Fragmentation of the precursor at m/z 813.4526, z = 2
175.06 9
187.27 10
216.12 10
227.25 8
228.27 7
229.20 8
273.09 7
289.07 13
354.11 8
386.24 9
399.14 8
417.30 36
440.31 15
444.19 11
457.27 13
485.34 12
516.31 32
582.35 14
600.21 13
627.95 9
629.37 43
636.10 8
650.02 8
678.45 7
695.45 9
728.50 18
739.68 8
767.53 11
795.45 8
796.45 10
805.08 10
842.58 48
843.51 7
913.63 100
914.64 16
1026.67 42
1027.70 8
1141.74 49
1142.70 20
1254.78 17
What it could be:
- VGTNLDIANVLVQNR (prob. 99%)
Molecular formula: C69H120N22O23 | Calculated mass: 1624.8897 Da | Intensity explained: 75% | Measured neutral mass: 1624.891 Da | Residues the ladder does not order: V1-N4, Q13-N14
Explained peaks:
- 175.06: y1
- 354.11: b4-H2O
- 399.14: y3-H2O
- 417.30: y3
- 457.27: a5 or y8(2+)
- 485.34: b5
- 516.31: y4
- 582.35: b6-H2O
- 627.95: y11(2+)
- 629.37: y5
- 695.45: b7-H2O
- 728.50: y6
- 767.53: b8-NH3
- 842.58: y7
- 843.51: y7 isotope
- 913.63: y8
- 914.64: y8 isotope
- 1026.67: y9
- 1027.70: y9 isotope
- 1141.74: y10
- 1142.70: y10 isotope
- 1254.78: y11

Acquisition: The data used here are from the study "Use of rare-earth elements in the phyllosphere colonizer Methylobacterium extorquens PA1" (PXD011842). The sample was taken from Methylorubrum extorquens PA1. Sample conditions: strain: PA1; material: bacterial cells; setting: in planta (Arabidopsis thaliana phyllosphere). Enzyme used for proteolysis: trypsin. The measurements used Orbitrap Fusion as the mass spectrometer and HCD for fragmentation. Fragment tolerance: 0.5 m/z.